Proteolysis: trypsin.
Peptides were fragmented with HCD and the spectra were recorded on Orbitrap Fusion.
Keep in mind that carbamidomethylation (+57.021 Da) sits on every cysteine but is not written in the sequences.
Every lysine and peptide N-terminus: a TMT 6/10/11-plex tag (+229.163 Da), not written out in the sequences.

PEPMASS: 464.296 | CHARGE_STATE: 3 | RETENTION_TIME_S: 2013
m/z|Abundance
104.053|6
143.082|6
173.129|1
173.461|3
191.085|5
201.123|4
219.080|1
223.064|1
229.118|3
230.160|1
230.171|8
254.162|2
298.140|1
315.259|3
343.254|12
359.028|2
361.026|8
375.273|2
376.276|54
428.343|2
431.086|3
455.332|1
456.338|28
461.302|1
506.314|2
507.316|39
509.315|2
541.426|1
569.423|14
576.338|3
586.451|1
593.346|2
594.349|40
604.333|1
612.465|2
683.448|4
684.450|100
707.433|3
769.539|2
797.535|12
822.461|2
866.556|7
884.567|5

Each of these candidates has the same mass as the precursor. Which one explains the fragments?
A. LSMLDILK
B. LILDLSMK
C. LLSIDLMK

B, sequence LILDLSMK. Matched fragment ions of the b and y series: 2 for A, 12 for B and 6 for C.

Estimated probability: 99%
Interpreted peaks: 104.053 [M immonium], 173.129 [internal LS-28], 191.085 [internal SM-28], 201.123 [internal LS], 219.080 [internal SM], 229.118 [internal LD], 230.171 [intact tag], 254.162 [y2^2], 315.259 [a1], 343.254 [b1], 376.276 [y1], 428.343 [a2], 456.338 [b2], 507.316 [y2], 541.426 [a3], 569.423 [b3], 576.338 [y3-18], 594.349 [y3], 684.450 [b4], 707.433 [y4], 769.539 [a5], 797.535 [b5], 822.461 [y5], 866.556 [b6-18], 884.567 [b6]